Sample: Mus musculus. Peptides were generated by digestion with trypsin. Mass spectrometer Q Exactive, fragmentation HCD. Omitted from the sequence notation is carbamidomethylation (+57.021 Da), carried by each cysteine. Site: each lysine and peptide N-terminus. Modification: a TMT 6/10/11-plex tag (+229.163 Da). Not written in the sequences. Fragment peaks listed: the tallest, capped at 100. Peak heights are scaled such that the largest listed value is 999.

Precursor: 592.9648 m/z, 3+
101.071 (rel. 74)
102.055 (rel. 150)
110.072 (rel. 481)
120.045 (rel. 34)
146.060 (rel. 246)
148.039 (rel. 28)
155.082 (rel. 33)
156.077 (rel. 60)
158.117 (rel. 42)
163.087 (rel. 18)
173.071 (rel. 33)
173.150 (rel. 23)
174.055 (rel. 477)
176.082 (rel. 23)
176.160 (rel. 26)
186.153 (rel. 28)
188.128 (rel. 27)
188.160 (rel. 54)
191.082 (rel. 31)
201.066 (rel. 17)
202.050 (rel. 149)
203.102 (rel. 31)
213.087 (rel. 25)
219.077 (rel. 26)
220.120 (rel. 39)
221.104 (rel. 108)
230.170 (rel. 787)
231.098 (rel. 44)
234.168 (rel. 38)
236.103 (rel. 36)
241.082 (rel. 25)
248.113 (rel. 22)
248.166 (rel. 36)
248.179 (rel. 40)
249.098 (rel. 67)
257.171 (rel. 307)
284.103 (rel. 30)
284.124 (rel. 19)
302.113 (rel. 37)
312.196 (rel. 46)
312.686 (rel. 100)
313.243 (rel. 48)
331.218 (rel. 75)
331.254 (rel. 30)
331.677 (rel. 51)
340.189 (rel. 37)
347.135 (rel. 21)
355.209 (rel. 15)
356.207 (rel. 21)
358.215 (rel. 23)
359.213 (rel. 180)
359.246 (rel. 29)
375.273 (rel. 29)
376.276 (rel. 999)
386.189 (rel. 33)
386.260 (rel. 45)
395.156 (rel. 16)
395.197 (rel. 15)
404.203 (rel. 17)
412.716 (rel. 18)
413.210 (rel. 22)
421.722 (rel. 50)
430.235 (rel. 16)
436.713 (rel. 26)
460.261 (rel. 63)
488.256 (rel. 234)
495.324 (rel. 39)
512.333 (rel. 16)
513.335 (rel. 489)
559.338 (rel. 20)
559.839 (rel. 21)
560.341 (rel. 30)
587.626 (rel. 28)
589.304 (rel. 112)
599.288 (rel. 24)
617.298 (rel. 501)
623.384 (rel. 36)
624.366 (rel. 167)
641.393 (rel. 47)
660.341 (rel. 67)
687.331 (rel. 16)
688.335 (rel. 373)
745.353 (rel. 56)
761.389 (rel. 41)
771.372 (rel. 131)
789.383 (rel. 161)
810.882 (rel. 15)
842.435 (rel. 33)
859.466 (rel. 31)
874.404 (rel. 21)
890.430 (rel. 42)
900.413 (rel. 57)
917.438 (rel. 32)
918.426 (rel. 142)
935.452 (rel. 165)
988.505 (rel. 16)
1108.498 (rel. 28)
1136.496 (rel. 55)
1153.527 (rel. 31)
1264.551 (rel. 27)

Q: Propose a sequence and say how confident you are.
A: EEEATEW(diox)QHK
Match confidence: 0.90
Alternative assignments: -

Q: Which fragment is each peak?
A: y1 at 376.276 | y2 at 513.335 | y2++ at 257.171 | y3 at 641.393 | y4 at 859.466 | y4++ at 430.235 | y5 at 988.505 | b1 at 359.213 | b2 at 488.256 | b3 at 617.298 | b4 at 688.335 | b5 at 789.383 | b6 at 918.426 | b7 at 1136.496 | b8 at 1264.551 | y1-NH3 at 359.246 | y2-H2O at 495.324 | y3-H2O at 623.384 | y3-NH3 at 624.366 | y3-NH3++ at 312.686 | y4-NH3 at 842.435 | y4-NH3++ at 421.722 | b3-H2O at 599.288 | b5-H2O at 771.372 | b6-H2O at 900.413 | a1 at 331.218 | a2 at 460.261 | a3 at 589.304 | a4 at 660.341 | a5 at 761.389 | a6 at 890.430 | a7 at 1108.498 | int TE-CO at 203.102 | int TE-H2O at 213.087 | int TE at 231.098 | int W(diox)Q at 347.135 | immonium Q at 101.071 | immonium E at 102.055 | immonium H at 110.072 | cleaved tag at 230.170

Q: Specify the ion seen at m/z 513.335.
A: Peak at m/z 513.335, assigned y2: the last 2 residues (HK), charge 1+.

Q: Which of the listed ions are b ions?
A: b1, b2, b3, b4, b5, b6, b7 and b8.

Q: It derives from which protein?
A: Radixin (Rdx, P26043), residues 439 to 448.